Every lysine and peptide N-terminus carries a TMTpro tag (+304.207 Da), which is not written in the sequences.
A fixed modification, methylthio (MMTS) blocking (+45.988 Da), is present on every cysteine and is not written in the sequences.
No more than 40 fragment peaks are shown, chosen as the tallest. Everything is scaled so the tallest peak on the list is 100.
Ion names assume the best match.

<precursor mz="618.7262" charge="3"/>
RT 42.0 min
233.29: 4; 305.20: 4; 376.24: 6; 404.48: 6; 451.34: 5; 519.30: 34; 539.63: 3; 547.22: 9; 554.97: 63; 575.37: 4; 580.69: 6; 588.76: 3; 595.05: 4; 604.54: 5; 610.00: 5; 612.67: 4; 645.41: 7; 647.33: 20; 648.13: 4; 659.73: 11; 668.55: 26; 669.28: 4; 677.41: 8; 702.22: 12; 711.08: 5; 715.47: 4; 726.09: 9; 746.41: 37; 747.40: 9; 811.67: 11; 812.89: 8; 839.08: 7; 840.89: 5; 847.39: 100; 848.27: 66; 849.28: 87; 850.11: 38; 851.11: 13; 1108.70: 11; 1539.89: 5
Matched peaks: y1 = 451.34 | y4 = 1108.70 | y4^2+ = 554.97 | y5^2+ = 604.54 | y6^2+ = 668.55 | y7^2+ = 726.09 | b2 = 519.30 | b3 = 647.33 | b4 = 746.41 | b7^2+ = 702.22 | a1 = 376.24 | prec-H2O^3+ = 612.67 | b4 isotope = 747.40
Ranked matches:
- VDQVPQKK, almost certain, 99%
Modified residues: only the fixed ones | Formula: C65[13C]21H147N15[15N]6O22 | Cleavages seen: 5 of 7 | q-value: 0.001 | Protein: Sp110 nuclear body protein (SP110, Q9HB58) | Position in protein: 315-322 | Order taken from the database: P5-K7

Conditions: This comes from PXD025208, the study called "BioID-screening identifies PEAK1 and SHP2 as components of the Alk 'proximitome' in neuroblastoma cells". Sampled organism(s): Homo sapiens. Experimental condition: strain: neuroblastoma cell line expressing inducible ALK-BirA*; material: cells; extract: streptavidin pull-down of biotinylated proteins. The enzyme used for digestion was trypsin. MS2 spectra: CID, acquired on Orbitrap Fusion Lumos. Expect fragment mass errors of up to 0.5 m/z.